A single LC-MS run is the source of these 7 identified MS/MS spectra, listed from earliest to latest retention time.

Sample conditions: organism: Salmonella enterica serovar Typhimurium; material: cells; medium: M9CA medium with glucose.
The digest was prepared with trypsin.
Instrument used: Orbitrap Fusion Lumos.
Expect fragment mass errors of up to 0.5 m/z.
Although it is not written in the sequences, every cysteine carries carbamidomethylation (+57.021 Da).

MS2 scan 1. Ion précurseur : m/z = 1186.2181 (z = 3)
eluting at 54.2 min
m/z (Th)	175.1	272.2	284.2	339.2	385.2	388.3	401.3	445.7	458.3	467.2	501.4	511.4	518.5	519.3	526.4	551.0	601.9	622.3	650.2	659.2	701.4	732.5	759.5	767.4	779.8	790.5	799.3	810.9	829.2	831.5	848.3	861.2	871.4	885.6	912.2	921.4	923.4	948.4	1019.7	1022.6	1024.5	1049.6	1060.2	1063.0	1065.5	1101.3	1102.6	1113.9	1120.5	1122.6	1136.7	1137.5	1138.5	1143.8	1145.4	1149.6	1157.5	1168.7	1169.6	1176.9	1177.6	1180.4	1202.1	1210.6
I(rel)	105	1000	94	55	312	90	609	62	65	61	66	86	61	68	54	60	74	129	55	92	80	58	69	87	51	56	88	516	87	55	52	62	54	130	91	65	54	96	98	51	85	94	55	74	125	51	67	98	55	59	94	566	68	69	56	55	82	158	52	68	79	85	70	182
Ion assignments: [(175.1, "y1+"), (272.2, "y2+"), (401.3, "y3+"), (767.4, "y14++"), (912.2, "y17++"), (1210.6, "y23++"), (385.2, "b3+"), (650.2, "b6+"), (1022.6, "b9+"), (1137.5, "b10+"), (948.4, "y8-NH3+"), (1120.5, "b10-NH3+"), (622.3, "a6+ or y11-H2O++"), (810.9, "b15++ or y15++"), (1180.4, "prec-H2O+++"), (1138.5, "b10+ M+1")]
Interpretation: EVRPPAGWEDPNGTNNSDSNGTPQAPRPVDEPR 90%

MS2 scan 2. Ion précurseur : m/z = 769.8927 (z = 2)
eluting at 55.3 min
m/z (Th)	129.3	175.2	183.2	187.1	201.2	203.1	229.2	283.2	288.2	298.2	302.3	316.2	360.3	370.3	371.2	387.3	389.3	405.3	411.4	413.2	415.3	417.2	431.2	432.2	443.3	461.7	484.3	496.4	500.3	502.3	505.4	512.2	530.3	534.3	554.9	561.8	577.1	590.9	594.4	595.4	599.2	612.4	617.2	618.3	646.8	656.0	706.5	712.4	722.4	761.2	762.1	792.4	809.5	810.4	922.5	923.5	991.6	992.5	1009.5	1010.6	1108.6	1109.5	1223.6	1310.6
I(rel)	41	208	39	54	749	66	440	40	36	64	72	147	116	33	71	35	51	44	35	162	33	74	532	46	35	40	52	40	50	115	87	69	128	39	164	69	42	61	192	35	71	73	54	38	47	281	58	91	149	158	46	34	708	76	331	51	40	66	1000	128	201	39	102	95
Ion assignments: [(175.2, "y1+"), (360.3, "y3+"), (594.4, "y5+"), (722.4, "y6+"), (809.5, "y7+"), (405.3, "y7++"), (922.5, "y8+"), (461.7, "y8++"), (1009.5, "y9+"), (505.4, "y9++"), (554.9, "y10++"), (1223.6, "y11+"), (612.4, "y11++"), (1310.6, "y12+"), (656.0, "y12++"), (229.2, "b2+"), (316.2, "b3+"), (530.3, "b5+"), (617.2, "b6+"), (792.4, "y7-NH3+"), (991.6, "y9-H2O+"), (992.5, "y9-NH3+"), (298.2, "b3-H2O+"), (413.2, "b4-H2O+"), (512.2, "b5-H2O+"), (599.2, "b6-H2O+"), (201.2, "a2+"), (288.2, "a3+"), (502.3, "a5+"), (431.2, "b4+ or y4+"), (712.4, "y13++ or b7-H2O+"), (1108.6, "b10+ or y10+"), (761.2, "prec-H2O++"), (595.4, "y5+ M+1"), (810.4, "y7+ M+1"), (923.5, "y8+ M+1"), (1010.6, "y9+ M+1")]
Interpretation: DLSDVSLSQYAGKR 99%

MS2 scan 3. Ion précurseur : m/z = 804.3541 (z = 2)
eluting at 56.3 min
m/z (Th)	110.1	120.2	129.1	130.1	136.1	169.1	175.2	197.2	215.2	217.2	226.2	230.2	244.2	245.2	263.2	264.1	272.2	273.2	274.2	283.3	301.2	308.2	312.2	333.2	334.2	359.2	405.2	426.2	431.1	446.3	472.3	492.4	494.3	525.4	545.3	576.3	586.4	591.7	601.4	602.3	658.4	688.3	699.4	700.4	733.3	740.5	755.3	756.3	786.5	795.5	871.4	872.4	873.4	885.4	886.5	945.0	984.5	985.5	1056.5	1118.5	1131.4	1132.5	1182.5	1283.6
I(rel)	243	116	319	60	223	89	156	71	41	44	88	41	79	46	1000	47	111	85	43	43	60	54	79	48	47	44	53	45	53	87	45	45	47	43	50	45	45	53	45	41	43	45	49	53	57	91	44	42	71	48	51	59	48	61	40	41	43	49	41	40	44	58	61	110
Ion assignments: [(263.2, "y2+"), (426.2, "y3+"), (586.4, "b5+"), (733.3, "b6+"), (1182.5, "b10+"), (1132.5, "y9-H2O+"), (312.2, "b3-NH3+"), (301.2, "a3+"), (795.5, "prec-H2O++"), (120.2, "immonium F"), (136.1, "immonium Y")]
Interpretation: KISEQM(ox)GYNDYPF 90%

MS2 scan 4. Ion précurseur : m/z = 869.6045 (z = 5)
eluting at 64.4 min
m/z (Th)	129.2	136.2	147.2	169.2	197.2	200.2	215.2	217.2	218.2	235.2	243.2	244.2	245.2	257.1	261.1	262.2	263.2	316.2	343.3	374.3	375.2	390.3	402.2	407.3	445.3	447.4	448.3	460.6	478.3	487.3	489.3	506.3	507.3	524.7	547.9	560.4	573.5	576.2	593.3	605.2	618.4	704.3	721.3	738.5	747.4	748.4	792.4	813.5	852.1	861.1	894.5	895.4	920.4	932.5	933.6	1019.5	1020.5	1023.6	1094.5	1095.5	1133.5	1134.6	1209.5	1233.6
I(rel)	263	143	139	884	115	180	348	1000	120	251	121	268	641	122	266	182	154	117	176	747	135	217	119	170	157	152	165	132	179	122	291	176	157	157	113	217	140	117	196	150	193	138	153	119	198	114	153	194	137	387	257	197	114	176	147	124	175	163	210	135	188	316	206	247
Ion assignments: [(147.2, "y1+"), (262.2, "y2+"), (390.3, "y3+"), (489.3, "y4+"), (618.4, "y5+"), (747.4, "y6+"), (894.5, "y7+"), (1023.6, "y8+"), (1094.5, "y9+"), (547.9, "y9++"), (1209.5, "y10+"), (245.2, "b2+"), (487.3, "b4+"), (129.2, "y1-H2O+"), (1133.5, "b10-NH3+"), (217.2, "a2+"), (244.2, "y2-H2O+ or b4++"), (374.3, "b3+ or y6++"), (704.3, "y12++ or b12++"), (748.4, "y6+ M+1"), (1095.5, "y9+ M+1")]
Interpretation: LMEIAQQQHAQQQAGSADASANNAKDDDVVDAEFEEVKDK 90%

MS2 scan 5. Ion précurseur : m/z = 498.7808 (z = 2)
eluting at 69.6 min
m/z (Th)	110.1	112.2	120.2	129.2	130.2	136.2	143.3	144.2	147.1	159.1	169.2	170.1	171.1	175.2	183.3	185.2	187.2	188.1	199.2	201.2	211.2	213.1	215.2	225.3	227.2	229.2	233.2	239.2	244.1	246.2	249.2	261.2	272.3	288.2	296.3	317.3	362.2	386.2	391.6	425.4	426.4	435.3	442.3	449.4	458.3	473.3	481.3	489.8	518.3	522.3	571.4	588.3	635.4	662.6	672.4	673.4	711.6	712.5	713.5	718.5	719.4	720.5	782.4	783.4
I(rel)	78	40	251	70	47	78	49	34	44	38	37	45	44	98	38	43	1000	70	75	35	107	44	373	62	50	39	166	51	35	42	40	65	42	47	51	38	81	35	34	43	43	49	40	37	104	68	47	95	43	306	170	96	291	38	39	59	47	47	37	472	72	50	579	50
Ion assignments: [(175.2, "y1+"), (288.2, "y2+"), (435.3, "y3+"), (522.3, "y4+"), (635.4, "y5+"), (782.4, "y6+"), (215.2, "b2+"), (362.2, "b3+"), (458.3, "b4-NH3+"), (187.2, "a2+"), (489.8, "prec-H2O++"), (120.2, "immonium F"), (783.4, "y6+ M+1")]
Interpretation: TLFLSM(ox)LR 99%

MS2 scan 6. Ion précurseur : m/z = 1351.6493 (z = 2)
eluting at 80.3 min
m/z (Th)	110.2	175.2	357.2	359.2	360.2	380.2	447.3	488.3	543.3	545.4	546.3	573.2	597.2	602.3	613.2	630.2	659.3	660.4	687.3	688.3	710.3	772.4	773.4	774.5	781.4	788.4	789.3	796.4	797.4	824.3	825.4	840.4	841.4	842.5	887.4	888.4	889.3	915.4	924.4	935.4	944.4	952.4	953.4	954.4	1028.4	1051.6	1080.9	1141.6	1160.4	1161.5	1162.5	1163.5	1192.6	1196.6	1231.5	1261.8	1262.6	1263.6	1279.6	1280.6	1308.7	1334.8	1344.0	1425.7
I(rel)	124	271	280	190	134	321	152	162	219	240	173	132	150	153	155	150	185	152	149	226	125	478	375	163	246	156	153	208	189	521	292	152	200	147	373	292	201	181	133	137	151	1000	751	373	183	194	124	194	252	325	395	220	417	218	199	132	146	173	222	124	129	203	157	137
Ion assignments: [(175.2, "y1+"), (545.4, "y4+"), (659.3, "y5+"), (788.4, "y6+"), (887.4, "y7+"), (380.2, "b3+"), (543.3, "b4+"), (630.2, "b5+"), (687.3, "b6+"), (824.3, "b7+"), (952.4, "b8+"), (1162.5, "b10+"), (935.4, "b8-NH3+"), (602.3, "a5+"), (796.4, "a7+"), (924.4, "a8+"), (825.4, "b7+ M+1"), (953.4, "b8+ M+1"), (1163.5, "b10+ M+1")]
Interpretation: LEHYSGHQPIFDLYDVENEIQR 98%

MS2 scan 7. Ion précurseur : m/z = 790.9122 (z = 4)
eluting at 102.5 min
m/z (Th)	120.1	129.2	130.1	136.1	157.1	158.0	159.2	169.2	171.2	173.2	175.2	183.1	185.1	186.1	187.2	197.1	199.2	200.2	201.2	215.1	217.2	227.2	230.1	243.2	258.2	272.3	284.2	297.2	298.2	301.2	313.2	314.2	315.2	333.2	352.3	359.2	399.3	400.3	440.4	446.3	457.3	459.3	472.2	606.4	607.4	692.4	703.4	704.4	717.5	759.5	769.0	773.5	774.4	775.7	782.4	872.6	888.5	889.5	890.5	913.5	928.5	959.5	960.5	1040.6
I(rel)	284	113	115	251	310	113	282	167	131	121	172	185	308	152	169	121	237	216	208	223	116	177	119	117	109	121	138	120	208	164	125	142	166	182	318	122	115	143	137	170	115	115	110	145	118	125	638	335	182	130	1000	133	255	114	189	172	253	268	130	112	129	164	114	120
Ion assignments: [(175.2, "y1+"), (173.2, "y3++"), (459.3, "y4+"), (606.4, "y5+"), (703.4, "y6+"), (352.3, "y6++"), (774.4, "y7+"), (888.5, "y8+"), (959.5, "y9+"), (185.1, "b2+"), (298.2, "b3+"), (399.3, "b4+"), (215.1, "y2-NH3+"), (157.1, "a2+ or y1-H2O+"), (120.1, "immonium F"), (159.2, "immonium W"), (704.4, "y6+ M+1"), (960.5, "y9+ M+1")]
Interpretation: ALLTNVHGLNLDNWQAELAQANAPFNLGR 90%